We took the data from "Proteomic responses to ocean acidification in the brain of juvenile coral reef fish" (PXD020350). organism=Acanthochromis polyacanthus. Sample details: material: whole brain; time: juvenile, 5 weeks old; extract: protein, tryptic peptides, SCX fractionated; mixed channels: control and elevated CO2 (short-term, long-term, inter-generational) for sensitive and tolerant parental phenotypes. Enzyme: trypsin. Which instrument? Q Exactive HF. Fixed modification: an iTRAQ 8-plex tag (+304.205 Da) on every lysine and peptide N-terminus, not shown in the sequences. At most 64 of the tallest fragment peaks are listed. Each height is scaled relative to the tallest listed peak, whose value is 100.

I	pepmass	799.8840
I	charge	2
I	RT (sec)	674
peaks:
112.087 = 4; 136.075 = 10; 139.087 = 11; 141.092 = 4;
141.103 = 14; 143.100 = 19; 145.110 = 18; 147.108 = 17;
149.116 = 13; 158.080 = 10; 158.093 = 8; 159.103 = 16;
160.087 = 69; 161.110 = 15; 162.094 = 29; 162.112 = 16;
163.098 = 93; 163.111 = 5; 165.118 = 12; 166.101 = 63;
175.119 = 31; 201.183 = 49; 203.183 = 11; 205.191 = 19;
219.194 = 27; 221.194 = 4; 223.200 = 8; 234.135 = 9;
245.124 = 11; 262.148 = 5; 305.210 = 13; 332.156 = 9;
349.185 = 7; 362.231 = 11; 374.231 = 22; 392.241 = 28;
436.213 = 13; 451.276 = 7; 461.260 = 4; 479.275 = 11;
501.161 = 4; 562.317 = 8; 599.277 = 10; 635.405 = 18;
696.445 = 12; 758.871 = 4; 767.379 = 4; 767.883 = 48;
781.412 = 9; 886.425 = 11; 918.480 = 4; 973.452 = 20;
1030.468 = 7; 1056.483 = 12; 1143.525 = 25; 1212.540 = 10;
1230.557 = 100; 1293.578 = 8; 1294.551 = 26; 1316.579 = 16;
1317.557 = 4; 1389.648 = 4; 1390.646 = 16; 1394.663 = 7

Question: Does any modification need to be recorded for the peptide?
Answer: Yes. What should be reported: oxidation on M3.

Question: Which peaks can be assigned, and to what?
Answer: y1 +R 175.119, y2 +S 262.148, y3 +S 349.185, y4 +S 436.213, y5 +Y 599.277, y8 +SSL 886.425, y9 +S 973.452, b1 +S 392.241, b2 +S 479.275, y1-17 158.093, y2-17 245.124, y3-17 332.156, y11-64 1143.525, b2-18 461.260, a2 451.276, parent-64^2 767.883, R-17 immonium 112.087, Y immonium 136.075, tag ion 305.210

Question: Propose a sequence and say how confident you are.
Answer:
1) SSM(ox)SSSLYSSSR (99%)

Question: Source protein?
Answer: Neuronal intermediate filament family member 2 (A0A3Q1G6P4), residues 25 to 36.

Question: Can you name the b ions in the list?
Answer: b1 and b2.

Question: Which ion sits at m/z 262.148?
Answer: Identity of m/z 262.148: y2 - the last 2 residues (SR), charge 1+.